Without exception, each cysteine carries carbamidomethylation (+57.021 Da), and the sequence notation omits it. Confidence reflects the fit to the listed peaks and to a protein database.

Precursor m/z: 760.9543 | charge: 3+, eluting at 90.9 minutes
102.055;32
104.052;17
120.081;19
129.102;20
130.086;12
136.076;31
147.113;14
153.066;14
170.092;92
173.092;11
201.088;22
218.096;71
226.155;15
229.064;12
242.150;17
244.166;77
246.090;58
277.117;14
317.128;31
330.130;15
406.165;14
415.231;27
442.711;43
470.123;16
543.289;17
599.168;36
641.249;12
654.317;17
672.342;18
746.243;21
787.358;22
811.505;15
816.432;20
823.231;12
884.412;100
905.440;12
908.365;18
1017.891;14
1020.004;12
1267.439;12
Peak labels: 147.113 y1 +K; 244.166 y2 +P; 415.231 y4 +GN; 543.289 y5 +Q; 672.342 y6 +E; 787.358 y7 +D; 884.412 y8 +P; 442.711 y8 2+; 246.090 b2 +NM; 317.128 b3 +A; 470.123 b4 +E(+23.96); 599.168 b5 +E; 746.243 b6 +F; 129.102 y1-H2O; 130.086 y1-NH3; 226.155 y2-H2O; 654.317 y6-H2O; 229.064 b2-NH3; 218.096 a2; 277.117 int. EF; 641.249 int. PDEQGN; 102.055 Imm-E; 104.052 Imm-M; 120.081 Imm-F; 136.076 Imm-Y
Putative peptide: NMAEEFEYDDEPDEQGNPK and an aluminium ion in place of three protons (+23.958 Da), position not fixed by the fragments
Conf.: 90%
Protein match: Cytochrome c1, heme protein, mitochondrial (CYT1, P07143); Position in protein: 127-145; Neutral mass: 2279.841 Da

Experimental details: Species: Saccharomyces cerevisiae. Conditions of this sample: material: mitochondria. Cleavage enzyme: trypsin. Source instrument: Orbitrap Exploris 480.